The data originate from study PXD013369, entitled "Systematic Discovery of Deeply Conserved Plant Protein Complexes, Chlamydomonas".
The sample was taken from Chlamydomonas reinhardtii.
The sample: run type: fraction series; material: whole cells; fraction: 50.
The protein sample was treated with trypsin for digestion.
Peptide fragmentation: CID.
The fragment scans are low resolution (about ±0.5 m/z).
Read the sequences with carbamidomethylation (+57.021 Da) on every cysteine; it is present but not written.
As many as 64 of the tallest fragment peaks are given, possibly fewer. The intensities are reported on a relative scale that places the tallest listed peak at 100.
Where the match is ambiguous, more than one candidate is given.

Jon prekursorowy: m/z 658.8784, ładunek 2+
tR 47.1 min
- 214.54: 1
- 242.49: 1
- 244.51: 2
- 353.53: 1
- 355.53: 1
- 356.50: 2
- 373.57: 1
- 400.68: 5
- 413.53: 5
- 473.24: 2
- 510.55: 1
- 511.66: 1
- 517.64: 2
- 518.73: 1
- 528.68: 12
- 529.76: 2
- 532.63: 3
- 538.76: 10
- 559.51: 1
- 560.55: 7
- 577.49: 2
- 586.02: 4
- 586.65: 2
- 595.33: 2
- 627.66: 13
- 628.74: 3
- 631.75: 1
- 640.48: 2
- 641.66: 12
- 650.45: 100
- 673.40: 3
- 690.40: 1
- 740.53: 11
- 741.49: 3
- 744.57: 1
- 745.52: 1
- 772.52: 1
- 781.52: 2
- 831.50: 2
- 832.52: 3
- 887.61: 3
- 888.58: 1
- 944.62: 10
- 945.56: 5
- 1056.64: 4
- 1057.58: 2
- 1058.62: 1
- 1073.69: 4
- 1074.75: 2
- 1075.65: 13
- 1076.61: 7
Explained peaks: y5+ at 627.66 | y6+ +L at 740.53 | y7+ +F at 887.61 | y8+ +G at 944.62 | y9+ +M at 1075.65 | y9++ at 538.76 | b6+ at 690.40 | b9+ +VQR at 1073.69 | b6-NH3+ at 673.40 | b9-NH3+ at 1056.64 | y5+ isotope at 628.74 | y6+ isotope at 741.49 | y7+ isotope at 888.58 | y8+ isotope at 945.56 | b9-NH3+ isotope at 1057.58 | b9+ isotope at 1074.75 | y9+ isotope at 1076.61
Peptide call: QIMGFLVQRPK - 0.99
Mods: none | Molecular formula: C60H101N17O14S | Calculated monoisotopic mass: 1315.7435 Da | Bond coverage: 6 of 10 | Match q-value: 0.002 | Neutral mass: 1315.742 Da | Termini: one end was not made by the enzyme